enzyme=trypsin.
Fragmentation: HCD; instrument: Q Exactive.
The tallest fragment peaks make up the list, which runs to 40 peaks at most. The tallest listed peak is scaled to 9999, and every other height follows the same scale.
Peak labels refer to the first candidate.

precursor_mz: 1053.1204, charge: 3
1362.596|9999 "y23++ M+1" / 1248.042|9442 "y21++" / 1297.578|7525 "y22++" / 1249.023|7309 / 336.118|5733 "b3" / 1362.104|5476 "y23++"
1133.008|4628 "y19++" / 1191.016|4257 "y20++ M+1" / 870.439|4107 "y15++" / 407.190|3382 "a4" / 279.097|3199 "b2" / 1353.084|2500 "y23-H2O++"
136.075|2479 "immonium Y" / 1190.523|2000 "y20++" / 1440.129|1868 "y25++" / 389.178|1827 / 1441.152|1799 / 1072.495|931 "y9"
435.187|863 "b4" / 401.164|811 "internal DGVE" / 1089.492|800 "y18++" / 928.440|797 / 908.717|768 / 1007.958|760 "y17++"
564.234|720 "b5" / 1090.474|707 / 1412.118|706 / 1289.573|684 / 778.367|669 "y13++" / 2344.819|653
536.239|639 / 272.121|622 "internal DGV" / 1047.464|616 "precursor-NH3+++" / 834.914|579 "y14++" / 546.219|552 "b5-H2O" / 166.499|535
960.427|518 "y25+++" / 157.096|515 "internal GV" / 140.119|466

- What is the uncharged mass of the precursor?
  3156.339 Da, from (m/z − 1.00728) × 3.

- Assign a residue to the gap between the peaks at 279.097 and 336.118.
  Taking the difference yields 57.021, in agreement with glycine (G), residue mass 57.021.

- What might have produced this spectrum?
  YDGVEVDDSYC[Carbamidomethyl]DALTRPEPVHEFC[Carbamidomethyl]AGR
Posterior probability: 99%